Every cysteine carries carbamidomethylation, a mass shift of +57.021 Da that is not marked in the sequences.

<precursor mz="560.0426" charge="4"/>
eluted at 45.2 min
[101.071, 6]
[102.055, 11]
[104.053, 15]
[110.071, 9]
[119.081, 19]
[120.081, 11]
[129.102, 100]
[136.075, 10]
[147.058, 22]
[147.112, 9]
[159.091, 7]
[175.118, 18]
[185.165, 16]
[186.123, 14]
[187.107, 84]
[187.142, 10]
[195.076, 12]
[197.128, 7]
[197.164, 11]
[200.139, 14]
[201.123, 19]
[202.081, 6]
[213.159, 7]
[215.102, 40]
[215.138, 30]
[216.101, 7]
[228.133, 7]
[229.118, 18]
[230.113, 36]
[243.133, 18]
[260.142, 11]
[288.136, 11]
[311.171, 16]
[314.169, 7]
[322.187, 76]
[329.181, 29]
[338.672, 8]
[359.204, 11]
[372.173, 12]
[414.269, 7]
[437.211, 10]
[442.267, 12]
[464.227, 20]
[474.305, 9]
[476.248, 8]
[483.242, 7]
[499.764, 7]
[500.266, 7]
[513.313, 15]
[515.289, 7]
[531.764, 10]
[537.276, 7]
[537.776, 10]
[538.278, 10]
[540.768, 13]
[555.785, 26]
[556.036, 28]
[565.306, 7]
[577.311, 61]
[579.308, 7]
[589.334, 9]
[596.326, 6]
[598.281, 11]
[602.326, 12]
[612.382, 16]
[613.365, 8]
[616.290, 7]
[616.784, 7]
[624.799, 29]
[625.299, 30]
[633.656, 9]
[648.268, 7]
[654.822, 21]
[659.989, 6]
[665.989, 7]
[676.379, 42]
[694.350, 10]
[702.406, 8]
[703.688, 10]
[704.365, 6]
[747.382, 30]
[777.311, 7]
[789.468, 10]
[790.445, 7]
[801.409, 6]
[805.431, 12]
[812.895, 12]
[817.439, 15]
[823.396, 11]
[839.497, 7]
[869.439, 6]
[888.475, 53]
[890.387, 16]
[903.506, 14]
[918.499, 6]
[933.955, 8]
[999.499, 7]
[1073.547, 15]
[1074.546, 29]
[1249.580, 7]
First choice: KLEELMGKIDEKEEKDFR
ID confidence: almost certain
Mods: none | Elemental formula: C97H161N25O33S | Calculated mass: 2236.1409 Da | Precursor mass error: +0.2 ppm | Share of listed intensity explained: 26% | Taxon: Homo sapiens
Fragment annotation: 175.118 [y1], 322.187 [y2], 437.211 [y3], 565.306 [y4], 694.350 [y5], 823.396 [y6], 476.248 [y7++], 540.768 [y8++], 598.281 [y9++], 654.822 [y10++], 747.382 [y12++], 812.895 [y13++], 869.439 [y14++], 933.955 [y15++], 665.989 [y16+++], 703.688 [y17+++], 500.266 [b4], 613.365 [b5], 801.409 [b7], 579.308 [b10++], 338.672 [y5-H2O++], 531.764 [y8-H2O++], 483.242 [b4-NH3], 596.326 [b5-NH3], 555.785 [precursor-NH3++++], 372.173 [internal LEE], 102.055 [E immonium], 104.053 [M immonium], 120.081 [F immonium], 556.036 [precursor-NH3++++ 13C]

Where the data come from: Sample from Homo sapiens. Conditions of this sample: material: ejaculated spermatozoa. Protein digestion was performed with trypsin. Fragmentation used: HCD.